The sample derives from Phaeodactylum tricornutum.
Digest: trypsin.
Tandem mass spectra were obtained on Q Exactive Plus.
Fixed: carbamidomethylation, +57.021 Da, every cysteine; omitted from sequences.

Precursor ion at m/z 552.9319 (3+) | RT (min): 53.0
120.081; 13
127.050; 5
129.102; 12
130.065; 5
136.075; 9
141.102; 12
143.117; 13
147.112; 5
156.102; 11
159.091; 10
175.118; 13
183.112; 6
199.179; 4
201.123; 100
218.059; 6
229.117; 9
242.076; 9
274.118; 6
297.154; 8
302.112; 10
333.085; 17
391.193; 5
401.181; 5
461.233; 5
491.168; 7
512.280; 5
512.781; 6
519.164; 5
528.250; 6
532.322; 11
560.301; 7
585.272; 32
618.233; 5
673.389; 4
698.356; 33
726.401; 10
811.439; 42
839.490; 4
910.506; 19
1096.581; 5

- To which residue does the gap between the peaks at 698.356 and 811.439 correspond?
  The gap equals 113.083 and corresponds to leucine or isoleucine (L/I), which has a residue mass of 113.084.

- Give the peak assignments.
  m/z 159.091: immonium W
m/z 175.118: y1
m/z 201.123: a2
m/z 218.059: int(GC)
m/z 229.117: b2
m/z 274.118: int(DW-28)
m/z 302.112: int(DW)
m/z 333.085: int(GCD)
m/z 391.193: y3
m/z 401.181: int(DWV)
m/z 519.164: int(GCDW)
m/z 528.250: y4
m/z 585.272: y5
m/z 698.356: y6
m/z 811.439: y7
m/z 910.506: y8
m/z 1096.581: y9

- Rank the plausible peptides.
  - DIGCDWVIIGHSER: near certain, 99%

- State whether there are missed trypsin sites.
  Zero missed sites.